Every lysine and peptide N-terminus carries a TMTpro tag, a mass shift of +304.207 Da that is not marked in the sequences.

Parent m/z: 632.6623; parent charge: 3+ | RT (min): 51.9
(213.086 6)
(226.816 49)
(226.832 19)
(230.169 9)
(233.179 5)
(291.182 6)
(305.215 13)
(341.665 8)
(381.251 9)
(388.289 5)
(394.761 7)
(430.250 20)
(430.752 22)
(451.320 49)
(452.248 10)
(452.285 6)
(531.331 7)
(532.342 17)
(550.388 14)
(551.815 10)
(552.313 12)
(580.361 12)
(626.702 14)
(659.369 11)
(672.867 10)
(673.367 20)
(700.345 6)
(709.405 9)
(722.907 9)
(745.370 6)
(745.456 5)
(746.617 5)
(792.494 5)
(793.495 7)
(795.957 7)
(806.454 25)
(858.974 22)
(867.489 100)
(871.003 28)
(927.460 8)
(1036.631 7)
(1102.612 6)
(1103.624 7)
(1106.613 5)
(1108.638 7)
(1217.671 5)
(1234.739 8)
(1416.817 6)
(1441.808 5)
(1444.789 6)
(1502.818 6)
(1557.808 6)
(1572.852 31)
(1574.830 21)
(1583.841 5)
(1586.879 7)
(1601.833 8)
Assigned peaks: 451.320 y1 +K, 580.361 y2 +E, 709.405 y3 +E, 806.454 y4 +P, 452.248 b1 +M(ox), 927.460 b5, 305.215 tag ion
ID: M(ox)M(ox)TLNYPEEK (very high)
Modified residues: oxidation on M1 and oxidation on M2
Elemental formula: C70[13C]14H136N14[15N]4O26S2
Theoretical neutral mass: 1894.9666 Da
Precursor error: -0.8 ppm
Share of listed intensity explained: 17%
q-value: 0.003
From protein: NADH-quinone oxidoreductase subunit I (nuoI, Q6MIR9)
Protein positions: 39-48
Precursor neutral mass: 1894.965 Da
Residues the ladder does not order: M2-N5

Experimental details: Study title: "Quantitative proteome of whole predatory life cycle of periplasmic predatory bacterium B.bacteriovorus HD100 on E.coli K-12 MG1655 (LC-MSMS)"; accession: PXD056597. organism=Bdellovibrio bacteriovorus HD100. Sample conditions: strain: HD100 and K-12 MG1655; material: cell pellet; genotype: wild type; medium: Ca/HEPES buffer. The proteins had been digested by trypsin. Note that the instrument was Orbitrap Fusion Lumos.